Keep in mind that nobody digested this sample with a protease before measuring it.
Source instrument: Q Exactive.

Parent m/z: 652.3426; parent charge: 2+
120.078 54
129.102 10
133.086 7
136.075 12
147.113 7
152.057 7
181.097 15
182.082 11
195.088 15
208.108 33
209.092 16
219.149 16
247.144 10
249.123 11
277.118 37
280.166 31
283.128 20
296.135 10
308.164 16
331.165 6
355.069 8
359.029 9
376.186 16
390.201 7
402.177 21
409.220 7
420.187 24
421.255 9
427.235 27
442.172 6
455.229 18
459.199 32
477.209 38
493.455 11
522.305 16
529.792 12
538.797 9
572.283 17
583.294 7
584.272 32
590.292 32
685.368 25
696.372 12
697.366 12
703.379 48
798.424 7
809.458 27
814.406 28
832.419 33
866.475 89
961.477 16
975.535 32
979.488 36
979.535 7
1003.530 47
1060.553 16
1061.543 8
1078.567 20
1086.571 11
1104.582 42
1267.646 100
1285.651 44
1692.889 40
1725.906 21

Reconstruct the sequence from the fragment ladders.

With a charge of 2+, the precursor at m/z 652.3426 amounts to 1302.671 Da as a neutral molecule.

From a start of water plus a proton (19.018), the y ions read from the C-terminal end:
y1 182.082: +163.064 = Y
y2 283.128: +101.046 = T
y3 420.187: +137.059 = H
y4 477.209: +57.022 = G
y5 590.292: +113.083 = L/I
y6 703.379: +113.087 = L/I
y7 832.419: +129.040 = E
y8 979.488: +147.069 = F
y9 1078.567: +99.079 = V
The gap from the last y ion to the whole peptide (MH+) is 225.11, which corresponds to maybe P + Q; order not shown

These steps get as far as [gap 225.11]VFELLGHTY, leaving the gaps open. L stands for leucine or isoleucine, which have the same mass.

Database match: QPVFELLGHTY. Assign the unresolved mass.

225.11 = QP (calculated 225.111)
Calculated mass 1302.661 Da; observed 1302.671 Da.

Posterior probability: 99%
Peak identities: y1 at 182.08, y2 at 283.13, y3 at 420.19, y4 at 477.21, y5 at 590.29, y6 at 703.38, y7 at 832.42, y8 at 979.49, y9 at 1078.57, y3-H2O at 402.18, y4-H2O at 459.20, y5-H2O at 572.28, y6-H2O at 685.37, y7-H2O at 814.41, y8-H2O at 961.48, y9-H2O at 1060.55, b2-H2O at 208.11, b2-NH3 at 209.09, b3-NH3 at 308.16, b4-NH3 at 455.23, b5-H2O at 583.29, b5-NH3 at 584.27, b6-H2O at 696.37, b7-H2O at 809.46, b8-H2O at 866.48, b9-H2O at 1003.53, b10-H2O at 1104.58, internal-GH at 195.09, internal-VF-CO at 219.15, internal-VF at 247.14, internal-FE-CO at 249.12, internal-FE at 277.12, internal-GHT at 296.14, internal-VFE at 376.19, internal-FEL at 390.20, internal-LGHT at 409.22, internal-LLGH at 421.26, immonium F at 120.08, immonium Y at 136.08